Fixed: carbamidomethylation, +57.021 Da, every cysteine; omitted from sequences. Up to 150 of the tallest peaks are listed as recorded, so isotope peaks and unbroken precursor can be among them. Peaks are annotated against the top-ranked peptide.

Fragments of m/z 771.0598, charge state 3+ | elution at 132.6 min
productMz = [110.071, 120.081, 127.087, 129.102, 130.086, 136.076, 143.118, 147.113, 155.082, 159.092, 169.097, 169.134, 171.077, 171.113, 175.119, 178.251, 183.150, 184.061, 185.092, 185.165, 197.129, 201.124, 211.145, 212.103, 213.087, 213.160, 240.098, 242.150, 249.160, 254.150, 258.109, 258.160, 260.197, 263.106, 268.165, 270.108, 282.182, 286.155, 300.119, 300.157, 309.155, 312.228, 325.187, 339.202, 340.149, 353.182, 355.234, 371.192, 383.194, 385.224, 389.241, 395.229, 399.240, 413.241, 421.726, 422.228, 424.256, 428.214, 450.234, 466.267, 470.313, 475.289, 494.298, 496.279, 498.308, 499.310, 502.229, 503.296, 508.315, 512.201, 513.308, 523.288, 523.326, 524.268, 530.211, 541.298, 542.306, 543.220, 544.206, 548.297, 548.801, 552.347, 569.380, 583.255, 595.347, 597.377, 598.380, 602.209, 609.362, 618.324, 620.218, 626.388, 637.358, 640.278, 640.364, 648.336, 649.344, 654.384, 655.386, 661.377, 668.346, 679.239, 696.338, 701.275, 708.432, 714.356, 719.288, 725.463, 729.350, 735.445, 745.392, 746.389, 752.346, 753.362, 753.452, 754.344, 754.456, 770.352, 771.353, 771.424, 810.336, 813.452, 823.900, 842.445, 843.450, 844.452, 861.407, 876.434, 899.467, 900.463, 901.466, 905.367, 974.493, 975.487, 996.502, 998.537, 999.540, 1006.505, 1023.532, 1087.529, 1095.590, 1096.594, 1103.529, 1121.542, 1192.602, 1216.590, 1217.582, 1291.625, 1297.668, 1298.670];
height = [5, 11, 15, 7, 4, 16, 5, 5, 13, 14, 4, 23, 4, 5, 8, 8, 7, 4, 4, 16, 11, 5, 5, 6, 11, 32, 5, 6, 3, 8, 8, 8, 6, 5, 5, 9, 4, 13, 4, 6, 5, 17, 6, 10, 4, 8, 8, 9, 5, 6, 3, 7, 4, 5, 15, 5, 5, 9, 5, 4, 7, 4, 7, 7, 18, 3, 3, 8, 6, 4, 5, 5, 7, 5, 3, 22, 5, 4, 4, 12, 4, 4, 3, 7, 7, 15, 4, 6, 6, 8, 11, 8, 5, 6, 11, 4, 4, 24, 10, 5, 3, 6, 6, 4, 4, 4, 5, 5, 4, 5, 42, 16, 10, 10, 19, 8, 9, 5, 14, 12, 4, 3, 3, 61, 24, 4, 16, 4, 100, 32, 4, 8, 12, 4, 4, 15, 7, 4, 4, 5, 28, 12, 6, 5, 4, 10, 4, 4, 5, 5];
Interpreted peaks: 147.113 y1, 260.197 y2, 389.241 y3, 648.336 y5, 745.392 y6, 842.445 y7, 421.726 y7 2+, 899.467 y8, 450.234 y8 2+, 998.537 y9, 1095.590 y10, 548.297 y10 2+, 213.160 b2, 312.228 b3, 498.308 b4, 597.377 b5, 813.452 b7, 1216.590 b12, 129.102 y1-H2O, 130.086 y1-NH3, 1192.602 y11-H2O, 185.165 a2, 470.313 a4, 569.380 a5, 254.150 int. PVG, 300.119 int. SDP, 353.182 int. QEL-H2O, 371.192 int. QEL, 385.224 int. VWV, 399.240 int. LVW, 502.229 int. WVTD, 583.255 int. PPMQE, 696.338 int. PPMQEL, 159.092 Imm-W, 422.228 y7 2+ isotope, 499.310 b4 isotope, 548.801 y10 2+ isotope, 598.380 b5 isotope, 746.389 y6 isotope, 843.450 y7 isotope, 844.452 y7 2nd isotope, 900.463 y8 isotope, 901.466 y8 2nd isotope, 999.540 y9 isotope, 1096.594 y10 isotope
Top hit: VLVWVTDGGSSDPVGPPMQELK (prob. 0.99)
Formula: C103H163N25O33S; Intensity explained: 45%; Source protein: von Willebrand factor A domain-containing protein 1 (VWA1, Q6PCB0); Organism: Homo sapiens; Precursor neutral mass: 2310.158 Da; Order not fixed by the main ion series: V1-L2, T6-D7, G8-D12, M18-Q19

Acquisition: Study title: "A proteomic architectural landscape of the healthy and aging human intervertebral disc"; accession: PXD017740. The sample material stems from Homo sapiens. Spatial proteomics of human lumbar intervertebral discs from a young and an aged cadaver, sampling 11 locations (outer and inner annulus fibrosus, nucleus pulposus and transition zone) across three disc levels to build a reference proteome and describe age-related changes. Sample details: material: intervertebral disc; extract: 4M guanidine hydrochloride extract, tryptic peptides; fraction: high pH reversed-phase fraction 2. Protein cleavage by trypsin. Spectra were recorded on Orbitrap Fusion Lumos using HCD fragmentation.